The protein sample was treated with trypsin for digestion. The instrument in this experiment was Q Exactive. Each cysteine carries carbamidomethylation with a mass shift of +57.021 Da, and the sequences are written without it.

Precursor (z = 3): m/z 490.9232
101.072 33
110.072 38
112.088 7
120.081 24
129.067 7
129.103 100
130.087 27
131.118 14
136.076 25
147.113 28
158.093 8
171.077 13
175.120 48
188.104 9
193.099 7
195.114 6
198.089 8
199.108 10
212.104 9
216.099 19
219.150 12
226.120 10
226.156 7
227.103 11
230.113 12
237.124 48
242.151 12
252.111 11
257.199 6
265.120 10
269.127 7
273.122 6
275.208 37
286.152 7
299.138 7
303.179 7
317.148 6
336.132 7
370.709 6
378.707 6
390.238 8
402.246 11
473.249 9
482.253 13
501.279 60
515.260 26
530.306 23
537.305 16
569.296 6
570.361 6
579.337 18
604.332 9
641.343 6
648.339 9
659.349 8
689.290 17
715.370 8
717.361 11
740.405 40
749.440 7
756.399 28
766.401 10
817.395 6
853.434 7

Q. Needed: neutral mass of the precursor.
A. Subtract 1.00728 from the m/z and multiply the result by 3: 1469.748 Da.

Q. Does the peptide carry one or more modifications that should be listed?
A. No, nothing to report.

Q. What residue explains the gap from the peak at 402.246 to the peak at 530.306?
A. The residue mass of glutamine (Q) is 128.059, which matches the gap of 128.060.

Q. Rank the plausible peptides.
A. KLDETQPEQVQR (near certain)

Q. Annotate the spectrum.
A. 175.120: y1, 101.072: immonium Q, 756.399: y6, 530.306: y4, 402.246: y3, 158.093: y1-NH3, 715.370: b6, 659.349: y5, 112.088: immonium R-NH3, 303.179: y2, 286.152: y2-NH3, 378.707: y6++, 641.343: y5-H2O, 569.296: b5-H2O

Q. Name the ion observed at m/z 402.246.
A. The annotation at m/z 402.246 is y3, which stands for the last 3 residues (VQR), charge 1+.

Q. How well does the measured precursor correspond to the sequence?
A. The error is +0.2 ppm relative to the theoretical m/z of 490.9231.